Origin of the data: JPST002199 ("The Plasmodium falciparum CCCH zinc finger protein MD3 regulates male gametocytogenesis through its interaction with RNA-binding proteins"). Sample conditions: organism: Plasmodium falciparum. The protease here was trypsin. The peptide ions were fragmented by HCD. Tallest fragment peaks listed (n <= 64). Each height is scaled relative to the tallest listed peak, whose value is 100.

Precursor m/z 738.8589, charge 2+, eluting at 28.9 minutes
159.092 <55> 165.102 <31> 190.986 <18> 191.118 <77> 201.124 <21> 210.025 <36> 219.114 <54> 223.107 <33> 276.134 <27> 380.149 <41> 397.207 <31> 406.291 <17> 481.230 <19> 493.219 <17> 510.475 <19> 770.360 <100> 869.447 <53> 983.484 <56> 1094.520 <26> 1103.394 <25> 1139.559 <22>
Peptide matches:
1) AFFQNVGNTTSYK, 0.90
PTMs: none; Precursor mass error: -0.8 ppm; Share of listed intensity explained: 57%; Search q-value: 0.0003; Precursor neutral mass: 1475.703 Da
Assignments:
- a2, 191.118
- b2, 219.114
- FQ internal, 276.134
- y3, 397.207
- y4-NH3, 481.230
- y7, 770.360
- y8, 869.447
- y9, 983.484
- y10-NH3, 1094.520